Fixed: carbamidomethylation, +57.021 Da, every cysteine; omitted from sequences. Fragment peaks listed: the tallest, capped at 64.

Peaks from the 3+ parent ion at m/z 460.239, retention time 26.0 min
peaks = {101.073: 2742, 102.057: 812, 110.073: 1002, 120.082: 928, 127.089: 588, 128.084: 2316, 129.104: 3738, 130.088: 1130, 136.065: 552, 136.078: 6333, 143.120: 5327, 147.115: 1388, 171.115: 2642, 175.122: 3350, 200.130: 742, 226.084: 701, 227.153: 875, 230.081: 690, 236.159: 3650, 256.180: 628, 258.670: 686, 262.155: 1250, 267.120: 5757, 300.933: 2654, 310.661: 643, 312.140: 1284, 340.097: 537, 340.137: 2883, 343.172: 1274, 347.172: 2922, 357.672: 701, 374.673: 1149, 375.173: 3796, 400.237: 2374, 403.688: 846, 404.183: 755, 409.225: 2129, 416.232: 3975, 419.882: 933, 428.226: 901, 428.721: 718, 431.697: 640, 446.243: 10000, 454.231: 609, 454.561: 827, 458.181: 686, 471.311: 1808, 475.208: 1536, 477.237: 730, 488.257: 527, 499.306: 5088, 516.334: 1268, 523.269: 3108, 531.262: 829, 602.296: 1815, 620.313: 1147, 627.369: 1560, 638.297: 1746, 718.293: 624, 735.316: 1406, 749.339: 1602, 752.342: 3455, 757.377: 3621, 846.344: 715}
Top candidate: VRGSVQNDNFSR
Confidence in the match: high, 99%
Matched intensity: 28%
Bond coverage: 9 of 11
From protein: DNA polymerase III PolC-type (polC, A0A1D2JQL0)
Position in protein: 300-311
Species: Brochothrix thermosphacta
Matched peaks: [(101.073, "imm Q"), (120.082, "imm F"), (175.122, "y1"), (256.180, "b2"), (262.155, "y2"), (400.237, "b4"), (409.225, "y3"), (428.721, "b8++"), (431.697, "y7-H2O++"), (454.231, "prec-H2O+++"), (454.561, "prec-NH3+++"), (471.311, "a5"), (477.237, "b9-NH3++"), (499.306, "b5"), (523.269, "y4"), (627.369, "b6"), (638.297, "y5"), (735.316, "y6-NH3"), (752.342, "y6")]

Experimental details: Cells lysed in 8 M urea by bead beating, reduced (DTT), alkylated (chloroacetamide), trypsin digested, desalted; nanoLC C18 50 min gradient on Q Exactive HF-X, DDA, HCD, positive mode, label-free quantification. The sample: material: bacterial cells; medium: meat simulation medium; time: exponential growth phase. Proteolysis was carried out with trypsin. Mass spectrometer: Q Exactive HF-X. Fragmentation method: HCD.